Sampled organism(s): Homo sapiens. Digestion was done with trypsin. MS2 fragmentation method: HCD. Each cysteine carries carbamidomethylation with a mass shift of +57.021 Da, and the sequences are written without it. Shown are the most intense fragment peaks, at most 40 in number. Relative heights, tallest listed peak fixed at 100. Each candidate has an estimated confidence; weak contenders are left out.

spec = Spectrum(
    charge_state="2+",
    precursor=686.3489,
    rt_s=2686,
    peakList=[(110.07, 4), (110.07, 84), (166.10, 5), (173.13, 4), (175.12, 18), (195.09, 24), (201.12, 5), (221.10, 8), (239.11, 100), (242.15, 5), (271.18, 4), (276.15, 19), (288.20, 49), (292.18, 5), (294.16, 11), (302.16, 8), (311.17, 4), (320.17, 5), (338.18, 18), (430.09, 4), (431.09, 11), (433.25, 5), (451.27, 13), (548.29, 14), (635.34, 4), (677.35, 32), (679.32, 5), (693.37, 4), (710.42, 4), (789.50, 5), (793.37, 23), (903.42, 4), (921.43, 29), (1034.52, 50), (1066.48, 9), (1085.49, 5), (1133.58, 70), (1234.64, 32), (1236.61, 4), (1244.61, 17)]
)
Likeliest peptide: HTVLQNMMQ[+0.9840]LR
Match confidence: 0.99
PTMs: deamidation on Q9
Molecular formula: C57H98N18O17S2
Precursor mass error: +2.5 ppm
Bonds covered: 9 of 10
Protein: Leucine-rich repeat-containing protein 49 (LRRC49, Q8IUZ0)
Position in protein: 289-299
Measured neutral mass: 1370.683 Da
Order not shown by the fragments: M8-Q9
Peak labels:
110.07  Imm-H
173.13  internal TV-CO
175.12  y_1+
201.12  internal TV
221.10  b_2-H2O+
239.11  b_2+
242.15  internal LQ
271.18  y_2-NH3+
288.20  y_2+
320.17  b_3-H2O+
338.18  b_3+
433.25  b_4-H2O+
451.27  b_4+
548.29  y_4+
677.35  parent-H2O++
679.32  y_5+
693.37  b_6+
793.37  y_6+
921.43  y_7+
1034.52  y_8+
1066.48  b_9-H2O+
1133.58  y_9+
1234.64  y_10+